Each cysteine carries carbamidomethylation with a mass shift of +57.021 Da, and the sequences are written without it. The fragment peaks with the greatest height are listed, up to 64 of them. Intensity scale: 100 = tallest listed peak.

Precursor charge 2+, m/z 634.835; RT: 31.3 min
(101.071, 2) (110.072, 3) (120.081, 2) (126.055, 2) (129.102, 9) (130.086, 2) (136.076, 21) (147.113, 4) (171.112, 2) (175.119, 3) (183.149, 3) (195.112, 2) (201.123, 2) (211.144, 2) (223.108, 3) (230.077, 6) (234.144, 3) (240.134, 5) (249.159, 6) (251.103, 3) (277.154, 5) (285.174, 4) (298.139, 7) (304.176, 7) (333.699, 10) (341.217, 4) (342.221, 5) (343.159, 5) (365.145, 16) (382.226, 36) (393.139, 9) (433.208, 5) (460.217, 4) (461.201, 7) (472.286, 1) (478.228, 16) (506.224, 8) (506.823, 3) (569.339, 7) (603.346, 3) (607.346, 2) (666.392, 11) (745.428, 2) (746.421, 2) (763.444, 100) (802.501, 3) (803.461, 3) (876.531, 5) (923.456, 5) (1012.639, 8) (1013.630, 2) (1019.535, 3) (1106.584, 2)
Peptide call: GGDYLPPPPLSR
Estimated confidence: almost certain, 99%
Other contenders: none close
Chemical formula: C58H89N15O17
Matched intensity: 70%
Bond coverage: 7 of 11
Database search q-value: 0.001
Organism: Nezara viridula
Neutral mass: 1267.655 Da
Interpreted peaks:
175.119 y1 +R
472.286 y4 +PLS
569.339 y5 +P
666.392 y6 +P
333.699 y6^2+
763.444 y7 +P
382.226 y7^2+
876.531 y8 +L
230.077 b3 +GGD
393.139 b4 +Y
506.224 b5 +L
745.428 y7-H2O
746.421 y7-NH3
365.145 a4
478.228 a5
183.149 internal LP-CO
195.112 internal PP
201.123 internal LS
211.144 internal LP
249.159 internal YL-CO
277.154 internal YL
136.076 imm Y

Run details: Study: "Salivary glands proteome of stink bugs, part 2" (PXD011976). organism=Nezara viridula. The sample: material: salivary glands; sex and stage: mature female; extract: soluble protein extract, trypsin digest. The digesting enzyme was trypsin. Measurements were performed with Q Exactive Plus as the instrument.